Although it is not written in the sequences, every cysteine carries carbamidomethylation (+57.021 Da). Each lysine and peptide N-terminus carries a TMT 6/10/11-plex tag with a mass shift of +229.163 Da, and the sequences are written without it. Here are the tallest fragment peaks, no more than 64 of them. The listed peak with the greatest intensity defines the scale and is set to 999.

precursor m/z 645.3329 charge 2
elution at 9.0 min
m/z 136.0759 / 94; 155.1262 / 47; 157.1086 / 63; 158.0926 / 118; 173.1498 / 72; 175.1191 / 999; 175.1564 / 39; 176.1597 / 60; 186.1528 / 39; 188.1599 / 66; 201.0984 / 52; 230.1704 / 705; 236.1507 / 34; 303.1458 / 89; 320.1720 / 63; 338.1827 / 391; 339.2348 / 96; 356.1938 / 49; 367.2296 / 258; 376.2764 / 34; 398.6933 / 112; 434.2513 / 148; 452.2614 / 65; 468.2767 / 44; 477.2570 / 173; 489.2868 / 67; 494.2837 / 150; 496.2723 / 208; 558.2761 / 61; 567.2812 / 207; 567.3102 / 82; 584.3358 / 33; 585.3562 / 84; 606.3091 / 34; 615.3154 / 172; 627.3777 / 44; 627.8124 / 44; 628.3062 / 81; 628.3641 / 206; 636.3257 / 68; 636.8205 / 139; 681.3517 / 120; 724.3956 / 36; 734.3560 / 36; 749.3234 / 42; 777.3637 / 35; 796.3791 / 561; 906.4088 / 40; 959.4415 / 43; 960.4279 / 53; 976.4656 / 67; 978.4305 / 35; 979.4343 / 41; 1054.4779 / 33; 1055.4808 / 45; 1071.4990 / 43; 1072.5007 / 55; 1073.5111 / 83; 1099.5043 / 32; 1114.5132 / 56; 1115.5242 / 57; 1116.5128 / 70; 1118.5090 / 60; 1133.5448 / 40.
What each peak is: 136.0759 is Y immonium, 157.1086 is y1-H2O, 158.0926 is y1-NH3, 175.1191 is y1, 230.1704 is whole tag, 320.1720 is internal-YR, 339.2348 is a1, 367.2296 is b1, 398.6933 is b5^2, 468.2767 is a2, 477.2570 is y3-NH3, 494.2837 is y3, 496.2723 is b2, 558.2761 is b7^2, 567.3102 is b3, 636.3257 is p-H2O^2, 636.8205 is p-NH3^2, 681.3517 is b4, 777.3637 is y6-NH3, 796.3791 is b5, 906.4088 is y7-NH3, 959.4415 is b6
Best match: HEANDYRR, probability 0.99
Modifications: only the fixed ones
Calculated monoisotopic mass: 1288.6475 Da
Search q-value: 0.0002

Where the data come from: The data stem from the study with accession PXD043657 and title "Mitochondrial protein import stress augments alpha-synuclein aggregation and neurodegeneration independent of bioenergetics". The biological source of the sample is Mus musculus. Sample details: material: spinal cord, Triton X-100 insoluble fraction; extract: 0.5% Triton X-100 insoluble fraction. Protein cleavage by trypsin. The instrument was Orbitrap Fusion Lumos.